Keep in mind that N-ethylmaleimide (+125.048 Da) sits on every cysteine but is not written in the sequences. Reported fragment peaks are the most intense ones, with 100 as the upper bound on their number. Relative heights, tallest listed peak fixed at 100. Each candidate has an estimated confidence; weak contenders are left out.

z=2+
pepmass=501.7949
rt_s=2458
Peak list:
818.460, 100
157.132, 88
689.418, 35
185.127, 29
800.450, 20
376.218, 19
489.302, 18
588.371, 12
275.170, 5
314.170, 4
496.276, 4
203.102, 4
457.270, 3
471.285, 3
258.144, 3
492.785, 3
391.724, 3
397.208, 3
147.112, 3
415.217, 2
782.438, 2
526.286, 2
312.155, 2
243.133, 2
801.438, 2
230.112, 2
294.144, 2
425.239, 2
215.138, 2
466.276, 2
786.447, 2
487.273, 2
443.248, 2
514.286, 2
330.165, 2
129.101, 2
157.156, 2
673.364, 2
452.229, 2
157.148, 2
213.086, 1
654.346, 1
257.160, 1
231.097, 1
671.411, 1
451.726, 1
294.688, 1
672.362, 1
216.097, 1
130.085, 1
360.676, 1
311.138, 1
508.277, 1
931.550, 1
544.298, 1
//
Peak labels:
129.101  y1-18
130.085  y1-17
147.112  y1
157.132  a2
185.127  b2
203.102  ET-28 internal
213.086  ET-18 internal
215.138  LT internal
230.112  TQ internal
231.097  ET internal
243.133  IE internal
257.160  y2-18
258.144  y2-17
275.170  y2
294.688  y5^2
312.155  ETV-18 internal
314.170  b3
330.165  ETV internal
376.218  y3
397.208  b4-18
415.217  b4
443.248  IETV internal
457.270  y8-18^2
466.276  y8^2
489.302  y4
492.785  precursor-18^2
496.276  b5-18
514.286  b5
588.371  y5
671.411  y6-18
689.418  y6
800.450  y7-18
801.438  y7-17
818.460  y7
931.550  y8
Top candidate: AIETVLTQK
Reliability: very high
Chemical formula: C44H79N11O15; Precursor mass error: -0.5 ppm; Observed mass: 1001.575 Da; Residues whose order the peaks leave open: none

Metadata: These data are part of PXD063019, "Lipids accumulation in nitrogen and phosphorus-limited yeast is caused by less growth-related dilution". Species in the dataset: Yarrowia lipolytica and Rhodotorula toruloides. The sample: strain: IFO0880; material: cells; method: label-free data-dependent acquisition, Orbitrap Fusion Lumos. Protease: trypsin. The fragments were produced by HCD.